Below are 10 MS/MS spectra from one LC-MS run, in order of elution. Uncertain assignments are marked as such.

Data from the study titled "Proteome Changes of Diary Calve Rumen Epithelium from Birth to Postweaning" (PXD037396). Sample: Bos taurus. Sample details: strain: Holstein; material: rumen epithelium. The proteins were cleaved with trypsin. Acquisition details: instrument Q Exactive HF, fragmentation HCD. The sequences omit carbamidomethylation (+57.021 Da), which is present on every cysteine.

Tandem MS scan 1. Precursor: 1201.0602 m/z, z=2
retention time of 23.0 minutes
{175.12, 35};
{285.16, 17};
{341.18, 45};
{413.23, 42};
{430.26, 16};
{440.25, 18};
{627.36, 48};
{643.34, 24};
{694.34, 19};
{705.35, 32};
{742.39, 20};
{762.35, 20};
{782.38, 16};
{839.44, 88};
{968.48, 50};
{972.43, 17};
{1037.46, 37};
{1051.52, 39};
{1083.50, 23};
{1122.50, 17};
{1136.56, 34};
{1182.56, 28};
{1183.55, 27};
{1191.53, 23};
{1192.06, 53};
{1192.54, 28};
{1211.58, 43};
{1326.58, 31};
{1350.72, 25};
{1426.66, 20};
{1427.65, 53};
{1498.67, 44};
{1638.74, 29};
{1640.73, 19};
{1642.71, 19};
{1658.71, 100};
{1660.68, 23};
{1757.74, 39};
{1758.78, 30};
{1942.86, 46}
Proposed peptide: VGTTVGQVCATDQDEPDTLHTR at M+1 99%
Theoretical neutral mass: 2399.1023 Da; Bonds covered: 15 of 21; Protein's organism: Bos taurus
Assignments: 175.12 [y1+], 413.23 [y3+], 627.36 [y5+], 839.44 [y7+], 968.48 [y8+], 1083.50 [y9+], 1211.58 [y10+], 1326.58 [y11+], 1427.65 [y12+], 1498.67 [y13+], 1942.86 [y17+], 1122.50 [y20++], 643.34 [b7+], 742.39 [b8+], 1658.71 [b16+], 341.18 [b4-H2O+], 440.25 [b5-H2O+], 1640.73 [b16-H2O+], 1191.53 [precursor-H2O++], 1192.06 [precursor-NH3++], 285.16 [int(VGQ)]

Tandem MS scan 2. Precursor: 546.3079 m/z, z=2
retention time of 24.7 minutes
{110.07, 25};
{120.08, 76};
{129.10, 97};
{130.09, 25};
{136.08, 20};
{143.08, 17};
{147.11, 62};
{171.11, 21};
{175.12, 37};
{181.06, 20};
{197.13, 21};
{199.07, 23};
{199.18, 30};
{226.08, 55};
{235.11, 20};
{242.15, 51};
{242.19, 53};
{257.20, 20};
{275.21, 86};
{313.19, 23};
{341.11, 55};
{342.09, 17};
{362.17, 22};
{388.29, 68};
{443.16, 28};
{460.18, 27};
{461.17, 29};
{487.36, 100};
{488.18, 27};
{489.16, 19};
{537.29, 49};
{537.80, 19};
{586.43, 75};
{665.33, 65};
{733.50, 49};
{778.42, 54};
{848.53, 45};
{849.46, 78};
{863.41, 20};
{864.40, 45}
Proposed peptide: ENDFVVLKK 99%
Theoretical neutral mass: 1090.6023 Da; Bonds covered: 7 of 8
Assignments: 147.11 [y1+], 275.21 [y2+], 388.29 [y3+], 487.36 [y4+], 586.43 [y5+], 733.50 [y6+], 848.53 [y7+], 129.10 [y1-H2O+], 130.09 [y1-NH3+], 257.20 [y2-H2O+], 226.08 [b2-H2O+], 341.11 [b3-H2O+], 342.09 [b3-NH3+], 488.18 [b4-H2O+], 489.16 [b4-NH3+], 537.80 [precursor-NH3++], 242.19 [int(LK)], 362.17 [int(DFV)], 120.08 [Imm-F]

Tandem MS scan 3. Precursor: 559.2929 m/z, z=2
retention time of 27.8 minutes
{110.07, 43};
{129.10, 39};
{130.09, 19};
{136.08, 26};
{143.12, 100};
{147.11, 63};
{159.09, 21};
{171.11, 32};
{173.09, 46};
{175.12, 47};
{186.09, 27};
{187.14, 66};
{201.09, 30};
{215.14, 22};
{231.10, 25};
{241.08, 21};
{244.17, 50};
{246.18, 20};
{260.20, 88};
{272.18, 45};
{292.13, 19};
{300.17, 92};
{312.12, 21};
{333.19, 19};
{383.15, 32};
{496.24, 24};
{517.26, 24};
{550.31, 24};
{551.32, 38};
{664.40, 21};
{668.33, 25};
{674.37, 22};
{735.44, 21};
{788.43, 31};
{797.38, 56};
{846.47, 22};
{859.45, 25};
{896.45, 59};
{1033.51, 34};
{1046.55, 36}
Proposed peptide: AEAE[-18.0106]ALYQIK 90%
Theoretical neutral mass: 1116.5815 Da; Bonds covered: 8 of 9; Protein's organism: Bos taurus
Assignments: 147.11 [y1+], 260.20 [y2+], 551.32 [y4+], 664.40 [y5+], 735.44 [y6+], 846.47 [y7+], 1046.55 [y9+], 201.09 [b2+], 383.15 [b4+], 129.10 [y1-H2O+], 130.09 [y1-NH3+], 173.09 [a2+], 312.12 [int(EAE[-18.0106])], 136.08 [Imm-Y]

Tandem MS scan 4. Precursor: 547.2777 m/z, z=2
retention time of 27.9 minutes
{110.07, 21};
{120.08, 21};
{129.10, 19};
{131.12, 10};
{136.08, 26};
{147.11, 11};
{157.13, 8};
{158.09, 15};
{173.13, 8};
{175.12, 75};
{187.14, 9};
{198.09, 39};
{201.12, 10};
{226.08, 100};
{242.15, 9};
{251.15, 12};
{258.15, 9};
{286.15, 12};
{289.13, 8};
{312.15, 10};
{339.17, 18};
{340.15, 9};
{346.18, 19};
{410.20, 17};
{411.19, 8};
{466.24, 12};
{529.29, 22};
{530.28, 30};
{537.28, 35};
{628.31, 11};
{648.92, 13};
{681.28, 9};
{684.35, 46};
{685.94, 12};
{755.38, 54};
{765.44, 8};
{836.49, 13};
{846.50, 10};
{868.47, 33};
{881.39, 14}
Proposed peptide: QD[-18.0106]IAFAYQR 90%
Theoretical neutral mass: 1092.5352 Da; Bonds covered: 6 of 8; Protein's organism: Bos taurus
Assignments: 175.12 [y1+], 466.24 [y3+], 537.28 [y4+], 684.35 [y5+], 755.38 [y6+], 868.47 [y7+], 226.08 [b2+], 339.17 [b3+], 410.20 [b4+], 628.31 [b6+], 158.09 [y1-NH3+], 286.15 [y2-NH3+], 198.09 [a2+], 120.08 [Imm-F], 136.08 [Imm-Y]

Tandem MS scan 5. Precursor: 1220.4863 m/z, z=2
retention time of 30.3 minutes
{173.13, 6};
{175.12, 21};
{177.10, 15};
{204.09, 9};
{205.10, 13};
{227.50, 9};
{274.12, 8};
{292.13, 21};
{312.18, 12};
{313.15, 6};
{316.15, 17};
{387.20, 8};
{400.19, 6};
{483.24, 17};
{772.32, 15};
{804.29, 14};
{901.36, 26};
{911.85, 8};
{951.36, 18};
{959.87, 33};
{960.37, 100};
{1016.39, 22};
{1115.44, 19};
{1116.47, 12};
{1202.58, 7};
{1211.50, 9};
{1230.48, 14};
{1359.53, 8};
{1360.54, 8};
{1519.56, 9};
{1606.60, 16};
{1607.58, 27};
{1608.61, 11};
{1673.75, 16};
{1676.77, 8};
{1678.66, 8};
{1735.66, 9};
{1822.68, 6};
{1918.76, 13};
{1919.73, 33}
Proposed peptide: GFSLDPSGASCEDVDECEGNHR at M+2 99%
Theoretical neutral mass: 2436.9547 Da; Bonds covered: 14 of 21; Protein's organism: Bos taurus
Assignments: 175.12 [y1+], 312.18 [y2+], 483.24 [y4+], 772.32 [y6+], 901.36 [y7+], 1016.39 [y8+], 1115.44 [y9+], 1230.48 [y10+], 1359.53 [y11+], 1519.56 [y12+], 1606.60 [y13+], 1918.76 [y17+], 959.87 [y17++], 205.10 [b2+], 292.13 [b3+], 951.36 [y17-NH3++], 274.12 [b3-H2O+], 387.20 [b4-H2O+], 177.10 [a2+], 316.15 [int(SLD)], 400.19 [int(PSGAS)], 960.37 [y17++ M+1], 1360.54 [y11+ M+1]

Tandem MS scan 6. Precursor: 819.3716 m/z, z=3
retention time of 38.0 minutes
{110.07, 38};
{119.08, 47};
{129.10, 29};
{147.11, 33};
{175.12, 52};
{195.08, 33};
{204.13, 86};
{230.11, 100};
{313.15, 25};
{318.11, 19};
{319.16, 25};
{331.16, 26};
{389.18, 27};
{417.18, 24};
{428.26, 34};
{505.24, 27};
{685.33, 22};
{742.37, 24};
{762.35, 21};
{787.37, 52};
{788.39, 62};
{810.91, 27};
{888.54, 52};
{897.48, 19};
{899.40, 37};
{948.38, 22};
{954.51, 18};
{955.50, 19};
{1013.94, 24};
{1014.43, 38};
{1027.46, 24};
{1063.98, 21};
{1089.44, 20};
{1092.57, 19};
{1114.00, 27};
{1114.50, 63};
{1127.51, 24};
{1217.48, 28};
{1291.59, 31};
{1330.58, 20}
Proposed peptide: TQTVCNFTDGALVQHQEWDGK + a sodium ion in place of a proton (+21.982 Da) (site open) 90%
Protein's organism: Bos taurus
Assignments: 147.11 [y1+], 204.13 [y2+], 319.16 [y3+], 505.24 [y4+], 762.35 [y6+], 899.40 [y7+], 1027.46 [y8+], 1013.94 [y17++], 1114.00 [y19++], 230.11 [b2+], 331.16 [b3+], 1089.44 [b9+], 1217.48 [b11+], 1330.58 [b12+], 129.10 [y1-H2O+], 313.15 [b3-H2O+], 110.07 [Imm-H], 1114.50 [y19++ M+1]

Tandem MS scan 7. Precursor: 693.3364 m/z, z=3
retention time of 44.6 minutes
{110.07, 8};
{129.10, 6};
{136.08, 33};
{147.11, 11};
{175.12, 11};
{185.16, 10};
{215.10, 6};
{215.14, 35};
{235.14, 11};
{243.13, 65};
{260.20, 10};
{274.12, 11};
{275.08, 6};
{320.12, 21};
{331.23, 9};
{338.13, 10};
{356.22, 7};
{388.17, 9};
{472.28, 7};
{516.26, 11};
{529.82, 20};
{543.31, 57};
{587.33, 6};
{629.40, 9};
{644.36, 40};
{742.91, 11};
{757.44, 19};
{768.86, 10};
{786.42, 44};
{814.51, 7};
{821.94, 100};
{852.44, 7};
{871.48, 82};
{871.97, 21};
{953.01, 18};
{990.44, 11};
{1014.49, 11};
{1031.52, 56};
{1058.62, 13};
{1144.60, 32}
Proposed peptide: VDIDVPDVDVHGPDWHLK + a sodium ion in place of a proton (+21.982 Da) (site open) 40% / anything else 60%
Assignments: 147.11 [y1+], 260.20 [y2+], 852.44 [y7+], 768.86 [y13++], 215.10 [b2+], 990.44 [b9+], 129.10 [y1-H2O+], 110.07 [Imm-H]

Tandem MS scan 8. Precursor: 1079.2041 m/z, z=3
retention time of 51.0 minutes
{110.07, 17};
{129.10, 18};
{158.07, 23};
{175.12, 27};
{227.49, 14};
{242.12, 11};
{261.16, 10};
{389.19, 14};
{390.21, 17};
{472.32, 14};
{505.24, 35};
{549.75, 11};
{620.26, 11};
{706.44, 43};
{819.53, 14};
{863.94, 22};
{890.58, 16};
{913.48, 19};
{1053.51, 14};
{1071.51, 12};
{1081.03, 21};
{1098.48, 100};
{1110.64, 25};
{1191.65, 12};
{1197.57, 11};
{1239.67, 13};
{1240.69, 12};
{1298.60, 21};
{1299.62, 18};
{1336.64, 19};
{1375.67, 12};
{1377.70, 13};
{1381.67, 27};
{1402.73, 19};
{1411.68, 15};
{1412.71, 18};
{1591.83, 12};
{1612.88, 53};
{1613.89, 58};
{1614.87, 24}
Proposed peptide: MKEIAEAYLGHPVTNAVITVPAYFN[+0.9840]DSQR 90%
Theoretical neutral mass: 3234.6019 Da; Bonds covered: 9 of 28
Assignments: 175.12 [y1+], 390.21 [y3+], 505.24 [y4+], 620.26 [y5+], 1098.48 [y9+], 549.75 [y9++], 1197.57 [y10+], 1298.60 [y11+], 1411.68 [y12+], 389.19 [b3+], 110.07 [Imm-H]

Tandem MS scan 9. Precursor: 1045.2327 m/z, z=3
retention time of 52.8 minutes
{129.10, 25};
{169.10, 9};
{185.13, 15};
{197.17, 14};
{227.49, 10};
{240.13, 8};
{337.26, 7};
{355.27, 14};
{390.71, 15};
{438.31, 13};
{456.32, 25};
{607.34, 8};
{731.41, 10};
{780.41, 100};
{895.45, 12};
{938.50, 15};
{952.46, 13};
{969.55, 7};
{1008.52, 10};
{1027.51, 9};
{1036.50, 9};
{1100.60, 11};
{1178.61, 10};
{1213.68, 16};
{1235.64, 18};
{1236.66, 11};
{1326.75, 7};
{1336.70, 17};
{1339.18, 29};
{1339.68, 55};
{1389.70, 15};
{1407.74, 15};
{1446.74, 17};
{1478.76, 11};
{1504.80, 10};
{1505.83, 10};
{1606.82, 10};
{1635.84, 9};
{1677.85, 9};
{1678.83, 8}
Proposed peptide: KLITPESTVMLLEAQAATGGIIDPHRNEK at M+1 99%
Theoretical neutral mass: 3131.6649 Da; Bonds covered: 16 of 28; Protein's organism: Bos taurus
Assignments: 780.41 [y6+], 390.71 [y6++], 895.45 [y7+], 1008.52 [y8+], 1178.61 [y10+], 1235.64 [y11+], 1336.70 [y12+], 1407.74 [y13+], 1478.76 [y14+], 1606.82 [y15+], 1677.85 [y16+], 1339.18 [y25++], 1389.70 [y26++], 355.27 [b3+], 456.32 [b4+], 969.55 [b9+], 1100.60 [b10+], 1213.68 [b11+], 607.34 [b11++], 1326.75 [b12+], 129.10 [y1-H2O+], 337.26 [b3-H2O+], 438.31 [b4-H2O+], 1339.68 [y25++ M+1]

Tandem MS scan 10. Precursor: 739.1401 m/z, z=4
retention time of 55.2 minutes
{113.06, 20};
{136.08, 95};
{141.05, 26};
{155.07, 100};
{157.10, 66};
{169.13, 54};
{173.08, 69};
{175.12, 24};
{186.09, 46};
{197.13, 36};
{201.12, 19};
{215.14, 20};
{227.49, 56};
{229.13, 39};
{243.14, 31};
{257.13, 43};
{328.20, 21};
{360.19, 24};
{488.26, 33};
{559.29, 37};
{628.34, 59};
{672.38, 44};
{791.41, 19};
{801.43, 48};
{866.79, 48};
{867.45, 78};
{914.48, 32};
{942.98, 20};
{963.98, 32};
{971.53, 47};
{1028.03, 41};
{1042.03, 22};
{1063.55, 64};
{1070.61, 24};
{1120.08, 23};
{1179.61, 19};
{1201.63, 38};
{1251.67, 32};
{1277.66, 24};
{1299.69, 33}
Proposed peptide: VGAGAPVYLAAVLEYLTAEILELAGNAAR, carrying a calcium ion in place of two protons (+37.947 Da) at an undetermined site 40% / anything else 60%
Assignments: 175.12 [y1+], 488.26 [y5+], 559.29 [y6+], 672.38 [y7+], 801.43 [y8+], 942.98 [y17++], 1028.03 [y19++], 1063.55 [y20++], 1120.08 [y21++], 1201.63 [y22++], 1299.69 [y24++], 157.10 [b2+], 229.13 [y2-NH3+], 186.09 [int(GAG)], 257.13 [int(NAA)], 360.19 [int(PVY)], 136.08 [Imm-Y]